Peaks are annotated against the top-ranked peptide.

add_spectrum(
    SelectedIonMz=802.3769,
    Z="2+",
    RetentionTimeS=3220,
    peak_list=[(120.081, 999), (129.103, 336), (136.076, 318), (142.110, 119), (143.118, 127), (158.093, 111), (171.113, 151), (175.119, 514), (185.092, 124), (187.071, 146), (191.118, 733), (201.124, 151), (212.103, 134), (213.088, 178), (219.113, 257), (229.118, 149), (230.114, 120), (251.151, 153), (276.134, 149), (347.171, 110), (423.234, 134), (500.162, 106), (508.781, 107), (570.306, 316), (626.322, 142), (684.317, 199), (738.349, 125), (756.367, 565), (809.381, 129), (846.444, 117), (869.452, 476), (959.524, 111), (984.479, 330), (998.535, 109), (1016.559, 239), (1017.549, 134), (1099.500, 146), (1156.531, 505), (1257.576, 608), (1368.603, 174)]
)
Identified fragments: 120.081 is imm F, 143.118 is int. LG-CO, 158.093 is y1-NH3, 171.113 is int. LG, 175.119 is y1, 187.071 is int. GE, 191.118 is a2, 201.124 is int. DL-CO, 212.103 is int. QT-H2O, 219.113 is b2, 229.118 is int. DL, 230.114 is int. QT, 276.134 is int. FQ, 347.171 is b3, 423.234 is y3, 570.306 is y4, 684.317 is y12-H2O²⁺, 756.367 is y6, 869.452 is y7, 984.479 is y8, 1099.500 is y9, 1156.531 is y10, 1257.576 is y11, 1368.603 is y12-NH3
Proposed peptides: {"AFQTGDDLGEFTFR": "almost certain, 99%"}
Modifications: none
Theoretical neutral mass: 1602.7314 Da
Precursor mass error: +4.9 ppm
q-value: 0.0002
Measured neutral mass: 1602.739 Da
Order not shown by the fragments: A1-F2, G9-E10, T12-F13

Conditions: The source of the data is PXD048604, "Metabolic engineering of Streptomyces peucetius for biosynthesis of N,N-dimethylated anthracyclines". The sample was obtained from Streptomyces peucetius subsp. caesius. The protease used was trypsin. Instrument: Q Exactive HF; fragmentation: HCD.